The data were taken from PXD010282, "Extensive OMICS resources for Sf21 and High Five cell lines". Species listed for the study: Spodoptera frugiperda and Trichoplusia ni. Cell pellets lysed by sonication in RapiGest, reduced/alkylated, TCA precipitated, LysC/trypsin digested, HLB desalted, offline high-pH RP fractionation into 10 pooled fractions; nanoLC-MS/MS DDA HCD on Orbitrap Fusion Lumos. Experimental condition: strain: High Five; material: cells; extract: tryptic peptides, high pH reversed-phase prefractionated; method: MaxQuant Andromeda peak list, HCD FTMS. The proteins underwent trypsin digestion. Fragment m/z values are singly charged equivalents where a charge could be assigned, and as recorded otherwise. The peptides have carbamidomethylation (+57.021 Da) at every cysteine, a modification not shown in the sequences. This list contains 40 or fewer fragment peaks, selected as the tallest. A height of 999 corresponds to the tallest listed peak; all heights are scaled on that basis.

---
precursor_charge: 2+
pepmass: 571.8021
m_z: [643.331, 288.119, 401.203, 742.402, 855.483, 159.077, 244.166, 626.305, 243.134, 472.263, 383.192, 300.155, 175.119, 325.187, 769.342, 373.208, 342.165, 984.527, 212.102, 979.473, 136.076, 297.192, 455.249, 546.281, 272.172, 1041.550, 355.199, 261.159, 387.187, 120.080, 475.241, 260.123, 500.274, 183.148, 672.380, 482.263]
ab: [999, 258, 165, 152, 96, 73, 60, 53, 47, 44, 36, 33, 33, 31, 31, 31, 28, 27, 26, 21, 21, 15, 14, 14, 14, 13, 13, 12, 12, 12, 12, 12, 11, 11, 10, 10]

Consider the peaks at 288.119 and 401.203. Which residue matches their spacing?
Gap of 113.084 observed, consistent with residue mass 113.084 for leucine or isoleucine (L/I).

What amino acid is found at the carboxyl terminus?
The residue is arginine (R).

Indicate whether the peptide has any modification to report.
No, there is none to report.

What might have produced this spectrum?
TGELVPAHYR
Probability: 0.99

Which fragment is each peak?
imm Y (136.076) | b2 (159.077) | y1 (175.119) | EL internal (243.134) | a3 (260.123) | b3 (288.119) | GEL internal (300.155) | a4 (373.208) | b4-H2O (383.192) | b4 (401.203) | y3 (475.241) | b5-H2O (482.263) | b5 (500.274) | y4 (546.281) | y5-NH3 (626.305) | y5 (643.331) | y6 (742.402) | y7 (855.483) | y8 (984.527) | y9 (1041.550)

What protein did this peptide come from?
procollagen-proline 4-dioxygenase (LOC118282117, A0A2H1V446, Spodoptera frugiperda), residues 375 to 384 (not unique: other genes encoding it, 1).

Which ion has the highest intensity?
The m/z 643.331 peak is y5, meaning the last 5 residues (PAHYR), charge 1+.

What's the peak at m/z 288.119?
Ion b3 is the peak at m/z 288.119: the first 3 residues (TGE), charge 1+.

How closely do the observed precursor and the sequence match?
The expected m/z is 571.8013, making the error +1.4 ppm.